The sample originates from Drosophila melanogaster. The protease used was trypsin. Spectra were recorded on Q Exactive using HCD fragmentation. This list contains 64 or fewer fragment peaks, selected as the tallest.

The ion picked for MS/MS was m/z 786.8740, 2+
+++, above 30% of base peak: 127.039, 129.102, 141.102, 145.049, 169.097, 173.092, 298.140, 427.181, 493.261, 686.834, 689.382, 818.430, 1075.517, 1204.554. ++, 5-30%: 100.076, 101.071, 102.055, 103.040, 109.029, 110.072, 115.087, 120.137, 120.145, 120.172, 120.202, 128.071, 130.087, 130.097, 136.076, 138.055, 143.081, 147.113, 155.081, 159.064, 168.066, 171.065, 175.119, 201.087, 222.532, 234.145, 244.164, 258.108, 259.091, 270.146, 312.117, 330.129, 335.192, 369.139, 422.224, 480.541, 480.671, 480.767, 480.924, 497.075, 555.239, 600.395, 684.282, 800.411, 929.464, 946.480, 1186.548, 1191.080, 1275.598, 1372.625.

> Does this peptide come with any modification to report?
None to report.

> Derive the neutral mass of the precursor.
Computed: 1571.733 Da. Method: (m/z − 1.00728) × 2.

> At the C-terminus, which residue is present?
K = lysine.

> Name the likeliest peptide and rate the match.
AEPAEEQEPVASTSK
How sure: 99%

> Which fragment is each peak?
101.071 is imm. Q, 102.055 is imm. E, 129.102 is y1-H2O, 130.087 is y1-NH3, 141.102 is internal-PA-CO, 147.113 is y1, 169.097 is internal-PA, 173.092 is a2, 201.087 is b2, 234.145 is y2, 258.108 is internal-EQ, 259.091 is internal-EE, 270.146 is a3, 298.140 is b3, 312.117 is internal-AEE-H2O, 330.129 is internal-AEE, 335.192 is y3, 422.224 is y4, 427.181 is internal-EPAE, 493.261 is y5, 555.239 is internal-PAEEQ, 684.282 is internal-PAEEQE, 686.834 is y13²⁺, 689.382 is y7, 800.411 is y8-H2O, 818.430 is y8, 929.464 is y9-NH3, 946.480 is y9, 1075.517 is y10, 1186.548 is y11-H2O, 1275.598 is y12

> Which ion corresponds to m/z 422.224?
Peak m/z 422.224 -> y4: the last 4 residues (STSK), charge 1+.

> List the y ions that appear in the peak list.
y1, y2, y3, y4, y5, y7, y8, y9, y10, y12 and y13.

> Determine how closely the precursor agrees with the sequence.
Using the theoretical m/z of 786.8730, one obtains an error of +1.2 ppm.